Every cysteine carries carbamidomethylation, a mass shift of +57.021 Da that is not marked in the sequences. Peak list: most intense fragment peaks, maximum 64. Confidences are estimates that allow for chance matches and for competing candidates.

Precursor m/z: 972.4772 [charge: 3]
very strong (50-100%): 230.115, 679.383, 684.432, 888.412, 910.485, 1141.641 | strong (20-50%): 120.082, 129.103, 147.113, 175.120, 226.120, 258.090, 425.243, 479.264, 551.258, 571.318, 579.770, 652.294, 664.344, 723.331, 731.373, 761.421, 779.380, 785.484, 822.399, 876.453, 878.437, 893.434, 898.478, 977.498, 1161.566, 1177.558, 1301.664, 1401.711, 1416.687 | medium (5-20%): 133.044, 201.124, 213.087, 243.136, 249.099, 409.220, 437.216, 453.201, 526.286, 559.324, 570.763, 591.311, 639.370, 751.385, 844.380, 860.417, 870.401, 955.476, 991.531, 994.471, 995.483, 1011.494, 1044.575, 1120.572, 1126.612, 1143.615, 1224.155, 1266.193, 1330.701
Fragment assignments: 1141.641 = y10; 684.432 = y6; 785.484 = y7; 1416.687 = y12; 571.318 = y10(2+); 120.082 = imm F; 129.103 = y1-H2O; 579.770 = b9(2+); 425.243 = internal-PEVV; 147.113 = y1; 1301.664 = y11; 526.286 = b4; 1011.494 = b8; 1044.575 = y9; 249.099 = b2-NH3; 639.370 = b5; 570.763 = b9-H2O(2+); 751.385 = b6-NH3; 995.483 = b8-NH3+i; 994.471 = b8-NH3; 133.044 = imm C(cam)
Potential peptides:
#1 QHFILEENM[+15.9949]LEVDCPCVTPEVVLK: good
Mods: oxidation on M9 | Chemical formula: C127H203N31O41S3 | Monoisotopic mass: 2914.3915 Da | Cleavages seen: 11 of 23 | Measured neutral mass: 2914.410 Da | Order not fixed by the main ion series: Q1-I4, E6-N8, L10-V12, C16-V17, P19-L23

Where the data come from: The origin of the sample is Arabidopsis thaliana. The sample: strain: Col-0; genotype: wild type; material: seedlings (cotyledons); treatment: none (no lincomycin); time: 6 days after sowing; extract: soluble protein fraction. Protease used: trypsin. Run on Q Exactive.